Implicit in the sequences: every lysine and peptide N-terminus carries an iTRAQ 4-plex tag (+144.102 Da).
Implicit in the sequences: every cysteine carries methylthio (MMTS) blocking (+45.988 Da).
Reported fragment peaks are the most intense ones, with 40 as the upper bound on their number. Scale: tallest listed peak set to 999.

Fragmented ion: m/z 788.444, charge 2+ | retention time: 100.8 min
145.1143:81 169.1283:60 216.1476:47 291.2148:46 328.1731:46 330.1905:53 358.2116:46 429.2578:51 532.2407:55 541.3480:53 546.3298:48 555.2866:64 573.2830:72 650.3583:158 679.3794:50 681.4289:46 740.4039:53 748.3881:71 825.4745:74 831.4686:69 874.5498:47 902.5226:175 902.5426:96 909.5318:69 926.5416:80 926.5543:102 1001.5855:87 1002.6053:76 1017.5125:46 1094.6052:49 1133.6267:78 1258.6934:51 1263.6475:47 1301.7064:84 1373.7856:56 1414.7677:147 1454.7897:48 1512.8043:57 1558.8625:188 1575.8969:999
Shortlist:
1. LGGGIRLDLAQYR - 60%
Neutral mass: 1574.873 Da
Labelled peaks:
650.3583	y5
429.2578	b4
926.5543	b8
1301.7064	y12-NH3
681.4289	b6-NH3
909.5318	b8-NH3

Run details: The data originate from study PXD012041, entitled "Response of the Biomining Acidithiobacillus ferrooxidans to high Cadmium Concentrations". The analysed material came from Acidithiobacillus ferrooxidans ATCC 53993. Conditions of this sample: strain: ATCC 53993; material: cells; itraq mix: control (114), adapted to 100 mM CdSO4 (115), 60 min shock in 75 mM CdSO4 (116). The digest was prepared with trypsin. Instrument used: TripleTOF 5600.